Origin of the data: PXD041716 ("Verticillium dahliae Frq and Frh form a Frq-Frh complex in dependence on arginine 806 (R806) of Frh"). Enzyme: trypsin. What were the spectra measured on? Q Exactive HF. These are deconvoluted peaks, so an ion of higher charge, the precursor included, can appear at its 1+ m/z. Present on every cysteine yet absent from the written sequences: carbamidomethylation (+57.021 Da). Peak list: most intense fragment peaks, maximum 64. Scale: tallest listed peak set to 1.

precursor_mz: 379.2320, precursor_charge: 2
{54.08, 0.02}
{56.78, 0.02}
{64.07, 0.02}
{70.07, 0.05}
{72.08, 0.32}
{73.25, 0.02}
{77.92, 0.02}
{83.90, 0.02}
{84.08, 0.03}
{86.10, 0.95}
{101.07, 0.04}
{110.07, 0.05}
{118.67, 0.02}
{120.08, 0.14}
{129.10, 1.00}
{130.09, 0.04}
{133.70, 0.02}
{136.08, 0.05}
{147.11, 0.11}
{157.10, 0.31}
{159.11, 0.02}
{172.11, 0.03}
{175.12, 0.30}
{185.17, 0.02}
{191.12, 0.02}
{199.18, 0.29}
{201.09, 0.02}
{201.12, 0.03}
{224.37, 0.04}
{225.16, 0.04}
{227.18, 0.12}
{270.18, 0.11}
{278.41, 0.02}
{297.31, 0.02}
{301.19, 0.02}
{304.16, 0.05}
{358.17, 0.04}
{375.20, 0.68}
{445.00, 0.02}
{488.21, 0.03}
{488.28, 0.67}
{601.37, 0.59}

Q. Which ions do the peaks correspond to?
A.
* 175.12 = y1
* 304.16 = y2
* 375.20 = y3
* 488.28 = y4
* 601.37 = y5
* 301.19 = y5(2+)
* 157.10 = b2
* 270.18 = b3
* 358.17 = y3-NH3
* 129.10 = a2
* 199.18 = internal-LL-CO
* 201.09 = internal-AE
* 227.18 = internal-LL
* 72.08 = Imm-V
* 86.10 = Imm-L/I

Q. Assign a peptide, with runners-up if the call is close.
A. GVLLAER (0.98)

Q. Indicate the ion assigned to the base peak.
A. The peak at m/z 129.10 is assigned to a2, which represents the first 2 residues (GV), charge 1+, minus CO.

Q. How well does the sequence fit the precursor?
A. Computed m/z 379.2320, giving +0.1 ppm error.

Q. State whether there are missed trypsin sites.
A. No missed cleavages.